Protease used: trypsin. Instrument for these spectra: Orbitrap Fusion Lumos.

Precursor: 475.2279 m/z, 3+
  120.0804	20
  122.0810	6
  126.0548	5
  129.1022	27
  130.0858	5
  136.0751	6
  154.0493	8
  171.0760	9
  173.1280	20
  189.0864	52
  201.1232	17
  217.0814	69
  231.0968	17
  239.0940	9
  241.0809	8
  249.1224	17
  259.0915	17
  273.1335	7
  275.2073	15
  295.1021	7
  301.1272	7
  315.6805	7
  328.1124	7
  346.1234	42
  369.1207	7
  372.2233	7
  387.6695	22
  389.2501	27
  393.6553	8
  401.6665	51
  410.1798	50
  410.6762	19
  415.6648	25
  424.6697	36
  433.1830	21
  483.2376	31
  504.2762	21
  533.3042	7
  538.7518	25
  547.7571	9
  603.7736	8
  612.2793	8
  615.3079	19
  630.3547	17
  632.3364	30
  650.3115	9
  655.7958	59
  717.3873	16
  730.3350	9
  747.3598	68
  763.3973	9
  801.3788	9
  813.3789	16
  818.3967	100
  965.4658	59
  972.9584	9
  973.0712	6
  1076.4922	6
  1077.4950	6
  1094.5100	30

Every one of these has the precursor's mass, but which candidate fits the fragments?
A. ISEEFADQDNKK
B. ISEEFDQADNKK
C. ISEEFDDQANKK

Candidate A, ISEEFADQDNKK. Ion types: b and y; matched: 13 for A, 11 for B and 10 for C.

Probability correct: 99%
Fragment annotation: 275.2073 -> y2 | 389.2501 -> y3 | 504.2762 -> y4 | 632.3364 -> y5 | 747.3598 -> y6 | 818.3967 -> y7 | 965.4658 -> y8 | 483.2376 -> y8^2 | 1094.5100 -> y9 | 547.7571 -> y9^2 | 612.2793 -> y10^2 | 655.7958 -> y11^2 | 201.1232 -> b2 | 129.1022 -> y1-H2O | 130.0858 -> y1-NH3 | 372.2233 -> y3-NH3 | 615.3079 -> y5-NH3 | 730.3350 -> y6-NH3 | 801.3788 -> y7-NH3 | 1076.4922 -> y9-H2O | 538.7518 -> y9-H2O^2 | 173.1280 -> a2 | 189.0864 -> internal SE-CO | 217.0814 -> internal SE | 231.0968 -> internal EE-CO | 241.0809 -> internal EE-H2O | 259.0915 -> internal EE | 328.1124 -> internal SEE-H2O | 346.1234 -> internal SEE | 120.0804 -> Imm-F | 1077.4950 -> y9-H2O isotope